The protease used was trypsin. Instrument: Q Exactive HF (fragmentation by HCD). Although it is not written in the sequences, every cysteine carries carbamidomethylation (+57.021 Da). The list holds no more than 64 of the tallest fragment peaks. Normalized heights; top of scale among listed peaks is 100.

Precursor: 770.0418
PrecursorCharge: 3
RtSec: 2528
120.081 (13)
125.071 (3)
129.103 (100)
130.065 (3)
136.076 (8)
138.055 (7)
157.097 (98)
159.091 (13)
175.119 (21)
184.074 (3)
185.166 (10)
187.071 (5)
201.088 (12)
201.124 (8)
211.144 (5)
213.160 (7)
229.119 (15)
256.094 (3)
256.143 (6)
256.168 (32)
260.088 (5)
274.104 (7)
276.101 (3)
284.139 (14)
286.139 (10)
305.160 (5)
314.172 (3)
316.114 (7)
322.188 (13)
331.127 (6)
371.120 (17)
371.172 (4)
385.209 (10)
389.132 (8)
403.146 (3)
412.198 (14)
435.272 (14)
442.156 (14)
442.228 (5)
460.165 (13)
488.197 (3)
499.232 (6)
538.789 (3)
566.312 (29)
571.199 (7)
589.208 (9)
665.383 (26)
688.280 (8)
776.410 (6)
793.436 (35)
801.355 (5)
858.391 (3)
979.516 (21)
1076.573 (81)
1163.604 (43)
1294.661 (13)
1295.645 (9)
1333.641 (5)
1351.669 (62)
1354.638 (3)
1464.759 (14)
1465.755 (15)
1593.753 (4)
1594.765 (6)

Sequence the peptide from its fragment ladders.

Neutral precursor mass: 2307.104 Da, from m/z 770.0418 at charge 3+.

y series, read from the C-terminus, starting from water plus a proton (19.018):
y1 175.119: +156.101 = R
y2 322.188: +147.069 = F
y3 435.272: +113.084 = L/I
y4 566.312: +131.040 = M
y5 665.383: +99.071 = V
y6 793.436: +128.053 = Q
y7 979.516: +186.080 = W
y8 1076.573: +97.057 = P
y9 1163.604: +87.031 = S
y11 1351.669: +188.065 = possibly G + M, or S + T
y12 1464.759: +113.090 = L/I
The whole peptide (MH+) lies 843.35 above the last y ion, matching an unresolved gap

b ions: N-terminus first, starting mass one proton (1.007):
b 157.097: +156.090 = possibly R, or G + V
b 256.168: +99.071 = V
b 385.209: +129.041 = E
b 442.228: +57.019 = G

Given the precursor mass, the b ion at 442.228 and the y ion at 1464.759 break bonds that are 402.13 apart: an unresolved gap

So far the sequence reads [gap 156.090]VEG[gap 402.13]L[gap 188.065]SPWQVMLFR, with masses in place of the unread parts. Read L as L or I.

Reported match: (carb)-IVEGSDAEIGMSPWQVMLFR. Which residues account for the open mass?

(carb)-I weighs 156.090, for the gap of 156.090.
SDAE weighs 402.139, for the gap of 402.13.
GM weighs 188.062, for the gap of 188.065.
Its calculated mass is 2307.103 Da, and the precursor gives 2307.104.

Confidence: good, 90%
Labelled peaks: 120.08 is F immonium | 129.10 is a1 | 157.10 is b1 | 159.09 is W immonium | 175.12 is y1 | 187.07 is int(EG) | 201.09 is int(AE) | 201.12 is int(VE-CO) | 229.12 is int(VE) | 256.09 is int(EGS-H2O) | 256.14 is int(PW-CO) | 256.17 is b2 | 260.09 is int(GSD) | 274.10 is int(EGS) | 276.10 is int(GMS) | 284.14 is int(PW) | 286.14 is int(VEG) | 305.16 is y2-NH3 | 314.17 is int(AEI) | 316.11 is int(DAE) | 322.19 is y2 | 331.13 is int(GSDA) | 371.17 is int(SPW) | 385.21 is b3 | 389.13 is int(EGSD) | 403.15 is int(SDAE) | 412.20 is int(PWQ) | 435.27 is y3 | 442.23 is b4 | 499.23 is int(SPWQ) | 538.79 is y8^2 | 566.31 is y4 | 665.38 is y5 | 776.41 is y6-NH3 | 793.44 is y6 | 979.52 is y7 | 1076.57 is y8 | 1163.60 is y9 | 1333.64 is y11-H2O | 1351.67 is y11 | 1464.76 is y12 | 1465.76 is y12 isotope